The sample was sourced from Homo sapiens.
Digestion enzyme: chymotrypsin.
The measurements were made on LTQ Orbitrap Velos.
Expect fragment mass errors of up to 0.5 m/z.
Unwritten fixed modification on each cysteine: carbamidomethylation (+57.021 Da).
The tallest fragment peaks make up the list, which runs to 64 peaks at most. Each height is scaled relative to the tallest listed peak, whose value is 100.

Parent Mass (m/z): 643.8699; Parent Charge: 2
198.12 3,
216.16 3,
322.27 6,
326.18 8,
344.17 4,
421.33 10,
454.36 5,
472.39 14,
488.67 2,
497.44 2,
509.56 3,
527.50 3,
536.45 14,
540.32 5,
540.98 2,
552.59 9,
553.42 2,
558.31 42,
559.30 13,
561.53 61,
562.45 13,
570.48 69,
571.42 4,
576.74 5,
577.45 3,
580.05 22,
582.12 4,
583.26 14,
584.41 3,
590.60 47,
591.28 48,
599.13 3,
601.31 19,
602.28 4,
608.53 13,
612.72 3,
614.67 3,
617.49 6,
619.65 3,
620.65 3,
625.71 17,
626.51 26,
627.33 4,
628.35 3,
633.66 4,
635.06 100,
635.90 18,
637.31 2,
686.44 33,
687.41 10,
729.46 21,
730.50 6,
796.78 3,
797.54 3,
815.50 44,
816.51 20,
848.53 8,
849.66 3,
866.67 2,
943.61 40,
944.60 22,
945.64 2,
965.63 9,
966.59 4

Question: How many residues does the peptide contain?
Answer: Residues: 11.

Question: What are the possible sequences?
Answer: AGSKKEKHVRF
ID confidence: 99%

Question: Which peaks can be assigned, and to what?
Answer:
ion	m/z
b3-H2O	198.12
b3	216.16
y2	322.27
b4-H2O	326.18
b4	344.17
y3	421.33
b5-H2O	454.36
b5 or y7++	472.39
y8++	536.45
y4-H2O	540.32
y4	558.31
y4 isotope	559.30
b10++	561.53
y9++	580.05
b6-H2O	583.26
b6	601.31
b6 isotope	602.28
y10++	608.53
p-H2O++	635.06
y5	686.44
y5 isotope	687.41
b7	729.46
b7 isotope	730.50
y6-H2O	797.54
y6	815.50
y6 isotope	816.51
b8-H2O	848.53
b8-H2O isotope	849.66
y7	943.61
y7 isotope	944.60
b9	965.63
b9 isotope	966.59